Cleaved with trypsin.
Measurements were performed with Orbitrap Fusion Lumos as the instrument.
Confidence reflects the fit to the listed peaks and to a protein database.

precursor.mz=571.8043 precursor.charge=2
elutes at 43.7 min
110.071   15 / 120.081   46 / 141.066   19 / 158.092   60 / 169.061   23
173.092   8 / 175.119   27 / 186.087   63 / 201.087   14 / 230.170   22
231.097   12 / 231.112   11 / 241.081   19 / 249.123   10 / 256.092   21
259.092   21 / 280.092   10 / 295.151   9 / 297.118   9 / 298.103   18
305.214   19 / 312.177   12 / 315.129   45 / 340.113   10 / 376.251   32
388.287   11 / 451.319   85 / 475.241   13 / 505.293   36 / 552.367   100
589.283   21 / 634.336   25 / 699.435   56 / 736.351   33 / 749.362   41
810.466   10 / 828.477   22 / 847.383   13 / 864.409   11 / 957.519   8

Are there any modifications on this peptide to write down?
Yes; a TMTpro tag on K7.

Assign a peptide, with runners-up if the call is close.
NAEEFTK(tmtpro)
Posterior probability: 99%
Not ruled out: none

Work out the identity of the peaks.
* 120.081 = Imm-F
* 158.092 = a2
* 169.061 = b2-NH3
* 173.092 = internal-AE-CO
* 186.087 = b2
* 201.087 = internal-AE
* 231.097 = internal-EE-CO
* 231.112 = internal-FT-H2O
* 241.081 = internal-EE-H2O
* 249.123 = internal-FT
* 259.092 = internal-EE
* 297.118 = b3-H2O
* 298.103 = b3-NH3
* 305.214 = whole tag
* 315.129 = b3
* 451.319 = y1
* 552.367 = y2
* 699.435 = y3
* 810.466 = y4-H2O
* 828.477 = y4
* 957.519 = y5

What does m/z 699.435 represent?
m/z 699.435 is due to y3, that is, the last 3 residues (FTK), charge 1+.

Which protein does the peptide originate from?
Ubiquitin-conjugating enzyme E2 L3 (Ube2l3, P68037), residues 139 to 145.

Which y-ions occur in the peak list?
y1, y2, y3, y4 and y5.